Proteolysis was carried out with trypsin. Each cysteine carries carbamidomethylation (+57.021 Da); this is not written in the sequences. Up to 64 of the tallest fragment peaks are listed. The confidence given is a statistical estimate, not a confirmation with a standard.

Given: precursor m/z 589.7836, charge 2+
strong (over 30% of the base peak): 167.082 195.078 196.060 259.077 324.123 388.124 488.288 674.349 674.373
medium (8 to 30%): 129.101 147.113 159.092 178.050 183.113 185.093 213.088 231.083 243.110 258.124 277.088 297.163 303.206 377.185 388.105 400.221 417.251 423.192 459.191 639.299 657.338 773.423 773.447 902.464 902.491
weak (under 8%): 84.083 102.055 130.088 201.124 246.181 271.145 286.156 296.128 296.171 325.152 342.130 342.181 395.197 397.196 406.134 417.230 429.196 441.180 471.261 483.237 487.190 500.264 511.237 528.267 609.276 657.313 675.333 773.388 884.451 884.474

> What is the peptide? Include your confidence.
EM[+15.9949]EVWANGVK, very high

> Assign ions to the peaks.
| m/z | ion |
|---|---|
| 84.083 | K-NH3 immonium |
| 102.055 | a1 |
| 129.101 | y1-H2O |
| 130.088 | y1-NH3 |
| 147.113 | y1 |
| 159.092 | W immonium |
| 213.088 | b2-CH4SO |
| 243.110 | internal ANG |
| 246.181 | y2 |
| 258.124 | internal WA |
| 259.077 | b2-H2O |
| 271.145 | internal NGV |
| 277.088 | b2 |
| 286.156 | internal VW |
| 303.206 | y3 |
| 342.130 | b3-CH4SO |
| 342.181 | internal ANGV |
| 388.124 | b3-H2O |
| 400.221 | y4-NH3 |
| 406.134 | b3 |
| 417.251 | y4 |
| 429.196 | internal WANG |
| 471.261 | y5-NH3 |
| 487.190 | b4-H2O |
| 488.288 | y5 |
| 657.338 | y6-NH3 |
| 674.373 | y6 |
| 773.423 | y7 |
| 884.451 | y8-H2O |
| 902.464 | y8 |

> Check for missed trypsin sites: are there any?
None present.